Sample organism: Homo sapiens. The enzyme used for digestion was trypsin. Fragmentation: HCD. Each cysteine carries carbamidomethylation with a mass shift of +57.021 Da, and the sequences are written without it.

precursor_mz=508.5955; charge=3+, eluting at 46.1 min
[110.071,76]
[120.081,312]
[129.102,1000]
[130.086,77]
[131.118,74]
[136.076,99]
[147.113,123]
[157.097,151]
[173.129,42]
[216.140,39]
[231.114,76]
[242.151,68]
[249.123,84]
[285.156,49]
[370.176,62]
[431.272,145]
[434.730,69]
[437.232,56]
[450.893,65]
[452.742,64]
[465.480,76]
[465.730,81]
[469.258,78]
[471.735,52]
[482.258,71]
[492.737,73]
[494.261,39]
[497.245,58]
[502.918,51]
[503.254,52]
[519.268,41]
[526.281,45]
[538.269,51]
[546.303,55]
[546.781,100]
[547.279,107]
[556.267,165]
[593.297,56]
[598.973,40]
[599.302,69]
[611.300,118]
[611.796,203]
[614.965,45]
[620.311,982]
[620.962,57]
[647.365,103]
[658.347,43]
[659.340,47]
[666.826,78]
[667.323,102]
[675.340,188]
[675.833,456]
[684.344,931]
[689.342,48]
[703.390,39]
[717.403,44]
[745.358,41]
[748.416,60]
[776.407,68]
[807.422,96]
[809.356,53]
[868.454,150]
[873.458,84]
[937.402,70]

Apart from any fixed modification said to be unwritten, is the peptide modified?
Yes, the peptide has carbamylation on the N-terminus.

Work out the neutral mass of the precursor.
From (m/z − 1.00728) × 3 we get 1522.765 Da.

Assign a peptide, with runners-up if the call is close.
[Carbamyl]-IQFERNFDRQK
Probability: 0.99

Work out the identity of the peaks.
y1 147.113; y3 431.272; y3(2+) 216.140; y4 546.303; y7(2+) 482.258; y8(2+) 546.781; y9(2+) 620.311; y10(2+) 684.344; b1 157.097; b2 285.156; b10(2+) 689.342; y1-NH3 130.086; y8-NH3(2+) 538.269; y9-NH3(2+) 611.796; y10-H2O(2+) 675.340; y10-NH3(2+) 675.833; a1 129.102; parent-NH3(3+) 502.918; imm(F) 120.081; parent-NH3(3+) isotope 503.254; y8(2+) isotope 547.279

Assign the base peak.
m/z 129.102 = a1; the first residue (I), charge 1+, minus CO.

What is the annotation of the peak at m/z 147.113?
The peak at m/z 147.113 is assigned to y1, which represents the last residue (K), charge 1+.

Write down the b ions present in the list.
b1, b2 and b10.